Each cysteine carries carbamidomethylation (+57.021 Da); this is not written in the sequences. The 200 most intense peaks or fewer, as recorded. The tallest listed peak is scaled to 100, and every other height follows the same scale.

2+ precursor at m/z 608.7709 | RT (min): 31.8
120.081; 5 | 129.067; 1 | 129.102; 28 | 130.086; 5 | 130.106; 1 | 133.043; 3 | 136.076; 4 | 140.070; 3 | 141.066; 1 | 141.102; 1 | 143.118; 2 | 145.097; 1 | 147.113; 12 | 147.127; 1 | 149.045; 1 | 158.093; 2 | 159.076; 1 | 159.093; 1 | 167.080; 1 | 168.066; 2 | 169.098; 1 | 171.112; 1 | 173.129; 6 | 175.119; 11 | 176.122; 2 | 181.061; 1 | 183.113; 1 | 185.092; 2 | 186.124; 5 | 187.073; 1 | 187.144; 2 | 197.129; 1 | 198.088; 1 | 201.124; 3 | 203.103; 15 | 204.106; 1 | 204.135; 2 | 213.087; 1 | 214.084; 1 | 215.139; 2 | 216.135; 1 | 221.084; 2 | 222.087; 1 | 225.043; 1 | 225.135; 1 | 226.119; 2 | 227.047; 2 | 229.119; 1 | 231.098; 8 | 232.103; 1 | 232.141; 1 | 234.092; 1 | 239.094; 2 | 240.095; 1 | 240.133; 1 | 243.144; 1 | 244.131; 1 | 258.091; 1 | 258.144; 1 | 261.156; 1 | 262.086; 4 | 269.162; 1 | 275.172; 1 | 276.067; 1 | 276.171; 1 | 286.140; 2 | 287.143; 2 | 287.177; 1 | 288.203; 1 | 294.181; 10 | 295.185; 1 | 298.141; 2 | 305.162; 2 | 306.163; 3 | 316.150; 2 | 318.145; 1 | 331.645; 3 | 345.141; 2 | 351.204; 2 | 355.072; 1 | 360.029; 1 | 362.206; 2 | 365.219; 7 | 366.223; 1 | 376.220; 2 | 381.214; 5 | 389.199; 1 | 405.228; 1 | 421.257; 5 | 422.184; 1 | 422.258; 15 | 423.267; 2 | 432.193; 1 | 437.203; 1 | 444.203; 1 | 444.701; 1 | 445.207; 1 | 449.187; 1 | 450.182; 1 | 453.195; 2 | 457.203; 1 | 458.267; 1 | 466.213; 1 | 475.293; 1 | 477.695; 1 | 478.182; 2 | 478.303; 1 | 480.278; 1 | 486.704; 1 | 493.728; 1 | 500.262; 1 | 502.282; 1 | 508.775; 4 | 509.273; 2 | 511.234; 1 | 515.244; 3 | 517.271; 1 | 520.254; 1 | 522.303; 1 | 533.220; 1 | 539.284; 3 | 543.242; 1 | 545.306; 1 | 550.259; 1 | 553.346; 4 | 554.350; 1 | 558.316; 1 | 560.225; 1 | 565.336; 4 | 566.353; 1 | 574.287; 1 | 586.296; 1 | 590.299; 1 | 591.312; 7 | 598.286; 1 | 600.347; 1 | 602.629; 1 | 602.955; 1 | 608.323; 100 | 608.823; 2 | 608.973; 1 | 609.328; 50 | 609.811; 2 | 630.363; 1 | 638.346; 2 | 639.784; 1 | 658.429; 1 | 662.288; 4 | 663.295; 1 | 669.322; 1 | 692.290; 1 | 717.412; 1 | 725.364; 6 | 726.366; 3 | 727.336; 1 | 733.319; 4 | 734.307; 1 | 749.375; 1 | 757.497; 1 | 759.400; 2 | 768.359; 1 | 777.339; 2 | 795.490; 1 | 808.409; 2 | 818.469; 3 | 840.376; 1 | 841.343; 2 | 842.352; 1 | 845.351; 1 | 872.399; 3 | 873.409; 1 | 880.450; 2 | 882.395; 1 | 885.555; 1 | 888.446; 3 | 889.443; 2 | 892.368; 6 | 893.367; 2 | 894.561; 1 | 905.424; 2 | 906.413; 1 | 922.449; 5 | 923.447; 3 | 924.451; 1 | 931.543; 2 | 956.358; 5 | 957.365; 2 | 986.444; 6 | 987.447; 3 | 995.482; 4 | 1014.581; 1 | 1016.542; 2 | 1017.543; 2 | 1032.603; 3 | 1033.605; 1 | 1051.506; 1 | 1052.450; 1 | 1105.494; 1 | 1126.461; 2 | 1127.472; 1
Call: TENM(ox)CSIAFK
Match confidence: confident, 99%
Close rivals: none in contention
Modifications: oxidation on M4
Calculated mass: 1215.5264 Da
Precursor mass error: +0.7 ppm
Explained intensity: 24%
Bonds covered: 8 of 9
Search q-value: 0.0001
Order not fixed by the main ion series: T1-E2
Annotated peaks:
120.081  F immonium
129.102  y1-H2O
130.086  y1-NH3
130.106  y1-H2O+i
133.043  C(cam) immonium
147.113  y1
203.103  a2
204.106  a2+i
213.087  b2-H2O
231.098  b2
232.103  b2+i
276.171  y2-H2O
294.181  y2
295.185  y2+i
345.141  b3
365.219  y3
366.223  y3+i
432.193  int CSIA
478.303  y4
493.728  y8²⁺
565.336  y5
725.364  y6
726.366  y6+i
872.399  y7
873.409  y7+i
922.449  y8-CH4SO
923.447  y8-CH4SO+i
924.451  y8-CH4SO+2i
986.444  y8
987.447  y8+i
Likely co-fragmented peptide: KEADAM(ox)AVDGGQVYTAGK (3+), giving y2 204.135, b2 258.144, y3 275.172, y4 376.220, b5 515.244, y5 539.284, b7 733.319, y9 880.450, y10 995.482

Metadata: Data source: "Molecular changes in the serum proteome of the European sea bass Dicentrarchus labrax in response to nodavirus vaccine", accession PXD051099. The material is from Dicentrarchus labrax. The sample: material: blood serum. Digest: trypsin. Mass spectrometer used: Orbitrap Exploris 480.